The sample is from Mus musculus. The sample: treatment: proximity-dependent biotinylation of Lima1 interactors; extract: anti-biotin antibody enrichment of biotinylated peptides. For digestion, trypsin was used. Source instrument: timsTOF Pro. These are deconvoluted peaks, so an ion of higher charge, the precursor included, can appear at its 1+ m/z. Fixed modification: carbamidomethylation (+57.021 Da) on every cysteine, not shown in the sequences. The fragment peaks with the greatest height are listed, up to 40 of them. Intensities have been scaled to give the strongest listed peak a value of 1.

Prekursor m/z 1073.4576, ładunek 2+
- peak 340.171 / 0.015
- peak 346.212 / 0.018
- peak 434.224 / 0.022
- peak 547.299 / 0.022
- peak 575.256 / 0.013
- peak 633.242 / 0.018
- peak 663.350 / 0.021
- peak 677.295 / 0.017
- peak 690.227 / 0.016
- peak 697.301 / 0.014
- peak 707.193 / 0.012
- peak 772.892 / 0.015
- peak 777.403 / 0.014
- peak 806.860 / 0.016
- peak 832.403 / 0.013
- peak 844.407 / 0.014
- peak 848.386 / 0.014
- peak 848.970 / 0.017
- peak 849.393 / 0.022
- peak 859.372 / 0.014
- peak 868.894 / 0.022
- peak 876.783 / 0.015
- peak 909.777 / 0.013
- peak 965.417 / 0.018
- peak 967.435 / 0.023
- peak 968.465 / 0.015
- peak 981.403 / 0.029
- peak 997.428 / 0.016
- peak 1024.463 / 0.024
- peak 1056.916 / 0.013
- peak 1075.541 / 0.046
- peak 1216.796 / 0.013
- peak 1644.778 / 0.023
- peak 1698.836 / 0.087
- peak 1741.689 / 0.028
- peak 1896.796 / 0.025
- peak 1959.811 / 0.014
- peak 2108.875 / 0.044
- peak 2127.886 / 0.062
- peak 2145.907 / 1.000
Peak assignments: 434.224 [y(3)] | 547.299 [y(4)] | 848.386 [y(7)] | 1741.689 [y(15)] | 1959.811 [y(17)] | 965.417 [b(9)] | 2145.907 [precursor]
Peptide matches:
#1 VSFASTDEQDAM(ox)DGELVCR (probable, 90%)
Explained intensity: 60%; Cleavages seen: 6 of 18; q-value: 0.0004; From protein: Exportin-7 (Xpo7, Q9EPK7); Residues: 508-526; Organism: Mus musculus; Precursor neutral mass: 2144.901 Da